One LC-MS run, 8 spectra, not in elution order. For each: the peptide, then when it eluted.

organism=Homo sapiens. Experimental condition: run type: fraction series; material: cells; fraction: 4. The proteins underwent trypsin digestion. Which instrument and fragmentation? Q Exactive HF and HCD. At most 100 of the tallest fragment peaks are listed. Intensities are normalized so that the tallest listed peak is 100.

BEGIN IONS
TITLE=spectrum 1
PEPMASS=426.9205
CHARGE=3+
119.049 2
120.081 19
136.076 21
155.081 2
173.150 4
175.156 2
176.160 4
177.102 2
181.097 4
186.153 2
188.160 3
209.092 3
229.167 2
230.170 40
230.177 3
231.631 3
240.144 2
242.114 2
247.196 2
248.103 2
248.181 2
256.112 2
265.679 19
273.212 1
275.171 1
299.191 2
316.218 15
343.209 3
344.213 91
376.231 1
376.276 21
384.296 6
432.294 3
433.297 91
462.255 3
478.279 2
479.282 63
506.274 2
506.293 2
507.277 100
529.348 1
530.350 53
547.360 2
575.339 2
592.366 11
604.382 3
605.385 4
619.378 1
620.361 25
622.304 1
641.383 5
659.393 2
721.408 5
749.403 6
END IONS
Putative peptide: [+229.1629]-NYLEPGK[+229.1629]
Estimated confidence: very strong, 99%
Ion assignments: 507.277 -> b2 | 344.213 -> b1 | 433.297 -> y2 | 479.282 -> a2 | 530.350 -> y3 | 230.170 -> whole tag | 620.361 -> b3 | 136.076 -> immonium Y | 376.276 -> y1 | 265.679 -> y3++ | 316.218 -> a1 | 592.366 -> a3 | 749.403 -> b4 | 641.383 -> y4-H2O | 721.408 -> a4 | 155.081 -> internal PG | 659.393 -> y4
RT (min): 43.8

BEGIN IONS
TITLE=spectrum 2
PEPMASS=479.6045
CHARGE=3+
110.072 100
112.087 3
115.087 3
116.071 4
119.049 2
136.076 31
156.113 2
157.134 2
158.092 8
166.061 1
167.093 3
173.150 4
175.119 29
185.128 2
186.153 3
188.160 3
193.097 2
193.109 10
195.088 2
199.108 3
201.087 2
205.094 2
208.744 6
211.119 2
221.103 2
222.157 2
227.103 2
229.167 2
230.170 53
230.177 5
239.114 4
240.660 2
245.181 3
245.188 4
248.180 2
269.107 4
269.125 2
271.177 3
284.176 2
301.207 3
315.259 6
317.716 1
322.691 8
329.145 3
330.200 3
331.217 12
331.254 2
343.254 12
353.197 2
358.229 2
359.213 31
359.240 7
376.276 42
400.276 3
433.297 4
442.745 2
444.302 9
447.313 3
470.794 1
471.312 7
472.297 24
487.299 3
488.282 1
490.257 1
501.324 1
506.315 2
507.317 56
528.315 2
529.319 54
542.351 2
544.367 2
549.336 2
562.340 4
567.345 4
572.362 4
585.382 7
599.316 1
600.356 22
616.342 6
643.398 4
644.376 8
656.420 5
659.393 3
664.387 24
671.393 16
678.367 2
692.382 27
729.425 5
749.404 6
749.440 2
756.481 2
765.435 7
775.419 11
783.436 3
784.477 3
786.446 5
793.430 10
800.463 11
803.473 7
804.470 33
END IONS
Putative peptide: [+229.1629]-EIGYTHMK[+229.1629]
Estimated confidence: very strong, 99%
Ion assignments: 110.072 -> immonium H | 507.317 -> y2 | 529.319 -> b3 | 230.170 -> whole tag | 376.276 -> y1 | 136.076 -> immonium Y | 359.213 -> b1 | 692.382 -> b4 | 472.297 -> b2 | 664.387 -> a4 | 331.217 -> a1 | 775.419 -> b5-H2O | 793.430 -> b5 | 444.302 -> a2 | 322.691 -> y3++ | 644.376 -> y3 | 765.435 -> a5 | 269.107 -> internal HM | 239.114 -> internal TH | 221.103 -> internal TH-H2O | 211.119 -> internal TH-CO | 501.324 -> a3
RT (min): 36.1

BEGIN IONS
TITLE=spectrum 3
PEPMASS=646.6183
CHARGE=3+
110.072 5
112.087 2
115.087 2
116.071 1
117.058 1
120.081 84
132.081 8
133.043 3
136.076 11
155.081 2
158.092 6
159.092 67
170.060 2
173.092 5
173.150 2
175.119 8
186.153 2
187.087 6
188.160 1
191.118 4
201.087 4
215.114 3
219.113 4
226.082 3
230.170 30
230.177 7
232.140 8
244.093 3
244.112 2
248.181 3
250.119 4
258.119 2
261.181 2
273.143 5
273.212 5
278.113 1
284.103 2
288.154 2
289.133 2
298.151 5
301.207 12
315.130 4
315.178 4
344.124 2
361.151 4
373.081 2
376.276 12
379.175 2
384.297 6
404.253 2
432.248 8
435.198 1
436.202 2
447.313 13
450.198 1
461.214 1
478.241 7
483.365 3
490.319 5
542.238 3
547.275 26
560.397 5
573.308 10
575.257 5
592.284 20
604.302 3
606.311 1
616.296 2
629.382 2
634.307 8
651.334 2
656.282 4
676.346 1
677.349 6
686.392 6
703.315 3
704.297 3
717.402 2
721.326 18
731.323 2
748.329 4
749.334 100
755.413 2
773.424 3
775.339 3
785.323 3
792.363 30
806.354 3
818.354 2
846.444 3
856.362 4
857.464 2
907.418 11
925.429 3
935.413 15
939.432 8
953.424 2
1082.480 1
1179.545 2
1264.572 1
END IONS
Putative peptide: [+229.1629]-AMDSDWFAENYM[+15.9949]GR
Estimated confidence: very strong, 99%
Ion assignments: 749.334 -> b5 | 120.081 -> immonium F | 159.092 -> immonium W | 230.170 -> whole tag | 792.363 -> y7-CH4SO | 547.275 -> b3 | 592.284 -> y5-CH4SO | 721.326 -> y6-CH4SO | 935.413 -> b6 | 301.207 -> b1 | 907.418 -> a6 | 136.076 -> immonium Y | 232.140 -> y2 | 175.119 -> y1 | 634.307 -> b4 | 939.432 -> y8-CH4SO | 432.248 -> b2 | 478.241 -> y4-CH4SO | 158.092 -> y1-NH3 | 273.212 -> a1 | 173.092 -> internal AE-CO | 856.362 -> y7 | 656.282 -> y5 | 201.087 -> internal AE | 191.118 -> internal FA-CO | 315.130 -> internal AEN | 315.178 -> y3-CH4SO | 219.113 -> internal FA | 250.119 -> internal NY-CO | 215.114 -> y2-NH3 | 226.082 -> internal EN-H2O | 542.238 -> y4 | 244.093 -> internal EN | 785.323 -> y6 | 616.296 -> b4-H2O | 404.253 -> a2 | 731.323 -> b5-H2O | 379.175 -> y3 | 112.087 -> immonium R-NH3 | 606.311 -> a4 | 1082.480 -> b7 | 278.113 -> internal NY
RT (min): 84.9

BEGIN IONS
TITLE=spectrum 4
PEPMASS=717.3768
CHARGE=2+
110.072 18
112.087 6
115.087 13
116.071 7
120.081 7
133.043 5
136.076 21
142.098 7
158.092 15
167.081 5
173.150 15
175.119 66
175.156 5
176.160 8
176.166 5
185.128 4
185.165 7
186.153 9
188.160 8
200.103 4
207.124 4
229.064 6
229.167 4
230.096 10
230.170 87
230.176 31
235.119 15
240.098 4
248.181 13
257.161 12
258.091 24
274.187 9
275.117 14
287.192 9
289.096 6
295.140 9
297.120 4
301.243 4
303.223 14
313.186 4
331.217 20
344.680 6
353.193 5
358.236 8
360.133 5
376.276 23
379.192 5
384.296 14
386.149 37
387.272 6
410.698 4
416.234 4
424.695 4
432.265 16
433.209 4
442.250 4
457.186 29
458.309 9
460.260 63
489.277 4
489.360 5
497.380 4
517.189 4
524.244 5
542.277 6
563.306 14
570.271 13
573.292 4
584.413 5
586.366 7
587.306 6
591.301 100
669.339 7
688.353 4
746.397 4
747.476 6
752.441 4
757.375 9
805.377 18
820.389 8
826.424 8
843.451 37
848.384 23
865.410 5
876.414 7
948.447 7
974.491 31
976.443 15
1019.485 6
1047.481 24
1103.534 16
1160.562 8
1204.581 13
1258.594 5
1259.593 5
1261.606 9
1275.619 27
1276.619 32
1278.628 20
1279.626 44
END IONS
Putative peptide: [+229.1629]-TEMPC[+57.0215]QALVR
Estimated confidence: very strong, 99%
Ion assignments: 591.301 -> b3 | 230.170 -> whole tag | 175.119 -> y1 | 460.260 -> b2 | 386.149 -> internal PC[+57.0215]Q | 843.451 -> y7 | 974.491 -> y8 | 457.186 -> internal PC[+57.0215]QA | 1047.481 -> b7 | 848.384 -> b5 | 331.217 -> b1 | 432.265 -> a2 | 1103.534 -> y9 | 976.443 -> b6 | 158.092 -> y1-NH3 | 563.306 -> a3 | 303.223 -> a1 | 570.271 -> internal PC[+57.0215]QAL | 257.161 -> y2-NH3 | 458.309 -> y4 | 274.187 -> y2 | 826.424 -> y7-NH3 | 1160.562 -> b8 | 820.389 -> a5 | 669.339 -> internal PC[+57.0215]QALV | 948.447 -> a6 | 586.366 -> y5 | 1019.485 -> a7 | 387.272 -> y3 | 112.087 -> immonium R-NH3 | 133.043 -> immonium C(cam) | 360.133 -> internal C[+57.0215]QA | 442.250 -> b2-H2O | 746.397 -> y6 | 573.292 -> b3-H2O | 688.353 -> b4 | 517.189 -> internal MPC[+57.0215]Q | 313.186 -> internal QAL
RT (min): 51.3

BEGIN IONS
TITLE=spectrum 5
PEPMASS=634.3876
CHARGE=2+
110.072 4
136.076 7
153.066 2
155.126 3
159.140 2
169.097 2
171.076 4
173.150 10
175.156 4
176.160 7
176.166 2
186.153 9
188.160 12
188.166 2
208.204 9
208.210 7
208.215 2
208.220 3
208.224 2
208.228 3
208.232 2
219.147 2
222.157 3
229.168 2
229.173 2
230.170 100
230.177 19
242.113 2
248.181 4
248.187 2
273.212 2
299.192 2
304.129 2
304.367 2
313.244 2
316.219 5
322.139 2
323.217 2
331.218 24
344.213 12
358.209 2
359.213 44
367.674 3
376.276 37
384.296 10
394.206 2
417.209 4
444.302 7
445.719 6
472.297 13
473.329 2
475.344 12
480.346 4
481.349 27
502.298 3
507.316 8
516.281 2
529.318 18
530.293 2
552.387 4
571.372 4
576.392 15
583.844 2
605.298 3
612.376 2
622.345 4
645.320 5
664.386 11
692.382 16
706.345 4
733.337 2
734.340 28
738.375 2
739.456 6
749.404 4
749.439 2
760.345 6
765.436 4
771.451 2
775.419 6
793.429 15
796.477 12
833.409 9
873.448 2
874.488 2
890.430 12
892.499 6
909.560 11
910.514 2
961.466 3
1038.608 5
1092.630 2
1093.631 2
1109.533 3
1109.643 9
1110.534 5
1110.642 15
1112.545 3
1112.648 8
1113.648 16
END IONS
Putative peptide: [+229.1629]-ELGYTVK[+229.1629]
Estimated confidence: very strong, 99%
Ion assignments: 230.170 -> whole tag | 359.213 -> b1 | 376.276 -> y1 | 331.218 -> a1 | 529.318 -> b3 | 692.382 -> b4 | 576.392 -> y3 | 793.429 -> b5 | 472.297 -> b2 | 796.477 -> y5 | 475.344 -> y2 | 664.386 -> a4 | 909.560 -> y6 | 444.302 -> a2 | 136.076 -> immonium Y | 892.499 -> b6 | 775.419 -> b5-H2O | 739.456 -> y4 | 765.436 -> a5 | 304.129 -> internal GYT-H2O | 322.139 -> internal GYT | 874.488 -> b6-H2O
RT (min): 53.0

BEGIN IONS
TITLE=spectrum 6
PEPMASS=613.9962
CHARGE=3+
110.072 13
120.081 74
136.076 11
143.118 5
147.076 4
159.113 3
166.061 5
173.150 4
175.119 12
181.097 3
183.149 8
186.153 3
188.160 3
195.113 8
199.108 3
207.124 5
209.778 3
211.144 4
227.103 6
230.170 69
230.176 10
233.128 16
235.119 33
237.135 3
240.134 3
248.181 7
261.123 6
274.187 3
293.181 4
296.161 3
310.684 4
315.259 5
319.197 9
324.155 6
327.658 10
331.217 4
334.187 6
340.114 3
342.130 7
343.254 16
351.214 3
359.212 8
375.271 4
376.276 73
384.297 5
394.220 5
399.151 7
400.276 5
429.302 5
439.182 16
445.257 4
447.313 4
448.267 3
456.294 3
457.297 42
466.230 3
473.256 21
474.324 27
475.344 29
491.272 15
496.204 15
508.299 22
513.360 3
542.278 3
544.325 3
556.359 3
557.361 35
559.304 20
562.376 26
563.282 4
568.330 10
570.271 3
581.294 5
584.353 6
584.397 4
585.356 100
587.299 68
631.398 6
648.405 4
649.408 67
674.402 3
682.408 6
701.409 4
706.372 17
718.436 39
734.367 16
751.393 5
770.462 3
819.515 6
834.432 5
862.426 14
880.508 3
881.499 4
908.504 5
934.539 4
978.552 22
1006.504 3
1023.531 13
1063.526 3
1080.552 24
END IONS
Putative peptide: [+229.1629]-ENNFQPYPLPHVR
Estimated confidence: very strong, 99%
Ion assignments: 120.081 -> immonium F | 230.170 -> whole tag | 587.299 -> b3 | 718.436 -> y6 | 978.552 -> y8 | 508.299 -> y4 | 473.256 -> b2 | 559.304 -> a3 | 706.372 -> a4 | 734.367 -> b4 | 491.272 -> y4-NH3 | 862.426 -> b5 | 110.072 -> immonium H | 175.119 -> y1 | 136.076 -> immonium Y | 359.212 -> b1 | 334.187 -> internal PHV | 834.432 -> a5 | 394.220 -> y3-NH3 | 881.499 -> y7 | 445.257 -> a2 | 701.409 -> y6-NH3 | 331.217 -> a1 | 274.187 -> y2 | 544.325 -> internal PLPHV | 570.271 -> b3-NH3
Apparently also in the isolation window: [+229.1629]-LNQPPEDGISSVK[+229.1629] [z=3] - 376.276 -> y1 | 457.297 -> b2 | 475.344 -> y2 | 562.376 -> y3 | 585.356 -> b3 | 649.408 -> y4 | 682.408 -> b4 | 819.515 -> y6 | 908.504 -> b6 | 934.539 -> y7 | 1023.531 -> b7 | 1080.552 -> b8
RT (min): 63.9

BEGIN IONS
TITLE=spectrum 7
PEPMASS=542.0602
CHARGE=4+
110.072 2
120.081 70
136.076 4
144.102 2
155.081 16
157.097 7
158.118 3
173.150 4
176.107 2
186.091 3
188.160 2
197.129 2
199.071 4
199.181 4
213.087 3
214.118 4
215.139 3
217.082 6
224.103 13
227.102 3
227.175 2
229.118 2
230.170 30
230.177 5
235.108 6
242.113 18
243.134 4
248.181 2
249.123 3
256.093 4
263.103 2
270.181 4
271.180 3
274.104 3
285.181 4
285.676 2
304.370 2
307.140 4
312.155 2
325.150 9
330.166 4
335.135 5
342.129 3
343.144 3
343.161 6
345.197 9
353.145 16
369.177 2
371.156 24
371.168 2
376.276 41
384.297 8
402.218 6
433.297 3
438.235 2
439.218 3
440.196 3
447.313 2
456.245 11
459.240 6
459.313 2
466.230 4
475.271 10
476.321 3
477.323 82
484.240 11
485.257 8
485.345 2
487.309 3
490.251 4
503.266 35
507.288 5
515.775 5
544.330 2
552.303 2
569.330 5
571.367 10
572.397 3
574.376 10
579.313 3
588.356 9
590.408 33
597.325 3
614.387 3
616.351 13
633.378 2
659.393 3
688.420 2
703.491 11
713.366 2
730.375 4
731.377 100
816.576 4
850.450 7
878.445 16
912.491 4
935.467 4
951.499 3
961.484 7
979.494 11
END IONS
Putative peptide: [+229.1629]-DGTIDFTPGSELLITK[+229.1629]
Estimated confidence: very strong, 99%
Ion assignments: 731.377 -> b5 | 477.323 -> y2 | 120.081 -> immonium F | 376.276 -> y1 | 503.266 -> b3 | 590.408 -> y3 | 230.170 -> whole tag | 371.156 -> internal PGSE | 242.113 -> internal PGS | 155.081 -> internal PG | 878.445 -> b6 | 616.351 -> b4 | 224.103 -> internal PGS-H2O | 979.494 -> b7 | 703.491 -> y4 | 484.240 -> internal PGSEL | 475.271 -> a3 | 345.197 -> b1 | 588.356 -> a4 | 485.257 -> b3-H2O | 850.450 -> a6 | 961.484 -> b7-H2O | 217.082 -> internal SE | 235.108 -> internal DF-CO | 343.161 -> internal TPGS | 402.218 -> b2 | 816.576 -> y5 | 243.134 -> internal EL | 256.093 -> internal GSE-H2O | 330.166 -> internal TID | 199.181 -> internal LL-CO | 199.071 -> internal SE-H2O | 249.123 -> internal FT | 215.139 -> internal TI | 951.499 -> a7 | 572.397 -> y3-H2O | 274.104 -> internal GSE | 597.325 -> internal PGSELL | 312.155 -> internal TID-H2O | 459.313 -> y2-H2O | 227.175 -> internal LL | 197.129 -> internal TI-H2O | 229.118 -> internal ID | 263.103 -> internal DF | 713.366 -> b5-H2O
RT (min): 120.0

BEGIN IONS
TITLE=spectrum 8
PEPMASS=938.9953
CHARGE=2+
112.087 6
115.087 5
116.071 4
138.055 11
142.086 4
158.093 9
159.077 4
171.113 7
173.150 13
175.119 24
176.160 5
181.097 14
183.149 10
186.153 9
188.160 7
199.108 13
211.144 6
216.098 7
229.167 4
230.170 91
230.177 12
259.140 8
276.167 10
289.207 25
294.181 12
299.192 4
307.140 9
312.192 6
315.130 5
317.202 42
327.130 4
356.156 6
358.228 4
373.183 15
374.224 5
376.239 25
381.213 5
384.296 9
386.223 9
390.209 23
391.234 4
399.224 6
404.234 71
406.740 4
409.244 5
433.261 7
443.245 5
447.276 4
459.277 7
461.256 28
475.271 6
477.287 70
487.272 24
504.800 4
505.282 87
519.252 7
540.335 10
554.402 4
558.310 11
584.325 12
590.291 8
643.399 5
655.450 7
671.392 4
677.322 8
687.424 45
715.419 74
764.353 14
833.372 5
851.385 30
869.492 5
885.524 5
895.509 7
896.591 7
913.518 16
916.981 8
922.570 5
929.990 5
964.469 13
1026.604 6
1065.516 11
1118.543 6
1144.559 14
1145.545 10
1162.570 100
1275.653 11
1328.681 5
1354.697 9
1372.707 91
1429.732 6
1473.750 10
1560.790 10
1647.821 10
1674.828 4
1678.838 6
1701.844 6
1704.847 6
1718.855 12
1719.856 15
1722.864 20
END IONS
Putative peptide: [+229.1629]-SSTPLPTISSSAENTR
Estimated confidence: very strong, 99%
Ion assignments: 1162.570 -> y11 | 230.170 -> whole tag | 1372.707 -> y13 | 505.282 -> b3 | 715.419 -> b5 | 404.234 -> b2 | 477.287 -> a3 | 687.424 -> a5 | 317.202 -> b1 | 851.385 -> y8 | 289.207 -> a1 | 376.239 -> a2 | 175.119 -> y1 | 487.272 -> b3-H2O | 390.209 -> y3 | 913.518 -> b7 | 373.183 -> y3-NH3 | 181.097 -> internal TP-H2O | 1144.559 -> y11-H2O | 764.353 -> y7 | 964.469 -> y9 | 199.108 -> internal TP | 294.181 -> internal TPL-H2O | 584.325 -> b4-H2O | 1065.516 -> y10 | 1275.653 -> y12 | 1560.790 -> y15 | 1145.545 -> y11-NH3 | 276.167 -> y2 | 183.149 -> internal PL-CO | 1473.750 -> y14 | 158.093 -> y1-NH3 | 1354.697 -> y13-H2O | 386.223 -> b2-H2O | 677.322 -> y6 | 590.291 -> y5 | 259.140 -> y2-NH3 | 895.509 -> b7-H2O | 216.098 -> internal NT | 519.252 -> y4 | 171.113 -> internal TP-CO | 211.144 -> internal PL | 399.224 -> internal STPL | 312.192 -> internal TPL | 1026.604 -> b8 | 112.087 -> immonium R-NH3 | 929.990 -> precursor-H2O++ | 409.244 -> internal TPLP | 885.524 -> a7 | 833.372 -> y8-H2O | 315.130 -> internal AEN | 159.077 -> internal SA
RT (min): 52.4